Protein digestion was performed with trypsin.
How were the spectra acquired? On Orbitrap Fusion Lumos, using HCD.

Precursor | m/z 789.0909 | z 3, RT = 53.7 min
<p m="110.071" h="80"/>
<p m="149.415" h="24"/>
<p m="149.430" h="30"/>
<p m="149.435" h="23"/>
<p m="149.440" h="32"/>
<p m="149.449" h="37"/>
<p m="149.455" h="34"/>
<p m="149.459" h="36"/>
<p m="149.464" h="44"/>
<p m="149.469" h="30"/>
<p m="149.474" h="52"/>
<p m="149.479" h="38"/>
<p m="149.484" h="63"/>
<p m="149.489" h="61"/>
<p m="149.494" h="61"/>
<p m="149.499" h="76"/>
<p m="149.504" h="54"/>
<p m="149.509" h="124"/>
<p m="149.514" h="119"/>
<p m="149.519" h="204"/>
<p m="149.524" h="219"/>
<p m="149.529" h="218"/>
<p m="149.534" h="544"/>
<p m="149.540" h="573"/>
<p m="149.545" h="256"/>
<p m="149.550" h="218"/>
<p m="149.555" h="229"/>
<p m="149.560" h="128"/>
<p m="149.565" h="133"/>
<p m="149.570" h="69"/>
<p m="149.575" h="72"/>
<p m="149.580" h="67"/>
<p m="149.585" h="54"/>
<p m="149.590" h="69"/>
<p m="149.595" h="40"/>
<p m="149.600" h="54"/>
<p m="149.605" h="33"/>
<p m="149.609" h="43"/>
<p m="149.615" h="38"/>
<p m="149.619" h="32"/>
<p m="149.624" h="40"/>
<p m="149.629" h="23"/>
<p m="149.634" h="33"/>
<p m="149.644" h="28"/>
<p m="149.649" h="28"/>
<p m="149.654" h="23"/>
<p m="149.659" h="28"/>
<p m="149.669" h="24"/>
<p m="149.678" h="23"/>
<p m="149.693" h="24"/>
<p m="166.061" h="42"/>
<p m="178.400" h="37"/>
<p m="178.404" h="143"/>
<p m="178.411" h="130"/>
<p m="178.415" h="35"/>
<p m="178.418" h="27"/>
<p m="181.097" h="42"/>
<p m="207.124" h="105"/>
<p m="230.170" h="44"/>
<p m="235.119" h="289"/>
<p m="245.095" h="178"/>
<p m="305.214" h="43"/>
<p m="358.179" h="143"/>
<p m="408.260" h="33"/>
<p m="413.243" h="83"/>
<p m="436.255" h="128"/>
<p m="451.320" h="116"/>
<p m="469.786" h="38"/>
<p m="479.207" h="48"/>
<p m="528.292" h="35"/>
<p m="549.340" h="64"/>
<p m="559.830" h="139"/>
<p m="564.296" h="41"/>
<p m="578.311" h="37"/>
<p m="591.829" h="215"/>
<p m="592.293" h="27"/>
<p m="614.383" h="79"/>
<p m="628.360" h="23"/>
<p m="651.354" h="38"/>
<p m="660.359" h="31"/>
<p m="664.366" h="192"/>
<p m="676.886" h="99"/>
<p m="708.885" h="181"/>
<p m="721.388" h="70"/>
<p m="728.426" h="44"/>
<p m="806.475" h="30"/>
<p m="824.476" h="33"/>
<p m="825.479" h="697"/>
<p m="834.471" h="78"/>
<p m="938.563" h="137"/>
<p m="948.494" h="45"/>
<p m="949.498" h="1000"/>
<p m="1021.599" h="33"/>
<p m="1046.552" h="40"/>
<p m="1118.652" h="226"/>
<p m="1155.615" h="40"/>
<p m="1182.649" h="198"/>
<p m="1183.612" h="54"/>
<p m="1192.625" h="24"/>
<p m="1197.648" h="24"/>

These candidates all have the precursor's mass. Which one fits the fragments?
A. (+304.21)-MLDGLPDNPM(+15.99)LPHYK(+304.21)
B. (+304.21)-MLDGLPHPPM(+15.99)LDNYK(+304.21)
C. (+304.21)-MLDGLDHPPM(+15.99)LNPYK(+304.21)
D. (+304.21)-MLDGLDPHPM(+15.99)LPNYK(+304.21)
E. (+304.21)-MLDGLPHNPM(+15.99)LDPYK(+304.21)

The peptide is (+304.21)-MLDGLDPHPM(+15.99)LPNYK(+304.21) (D). The number of matched b and y ions is 9 for A, 8 for B, 16 for C, 19 for D and 9 for E.

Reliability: 99%
Labelled peaks: 110.07 -> immonium H | 305.21 -> whole tag | 358.18 -> int(PM(+15.99)L) | 408.26 -> a1+ | 413.24 -> y4++ | 436.26 -> b1+ | 451.32 -> y1+ | 469.79 -> y5++ | 479.21 -> int(PHPM(+15.99)) | 549.34 -> b2+ | 559.83 -> y7-CH4SO++ | 591.83 -> y7++ | 592.29 -> int(PHPM(+15.99)L) | 614.38 -> y2+ | 628.36 -> y8-CH4SO++ | 660.36 -> y8++ | 664.37 -> b3+ | 676.89 -> y9-CH4SO++ | 708.89 -> y9++ | 721.39 -> b4+ | 728.43 -> y3+ | 806.48 -> a5+ | 825.48 -> y4+ | 834.47 -> b5+ | 938.56 -> y5+ | 949.50 -> b6+ | 1021.60 -> y6-CH4SO+ | 1046.55 -> b7+ | 1118.65 -> y7-CH4SO+ | 1155.62 -> a8+ | 1182.65 -> y7+ | 1183.61 -> b8+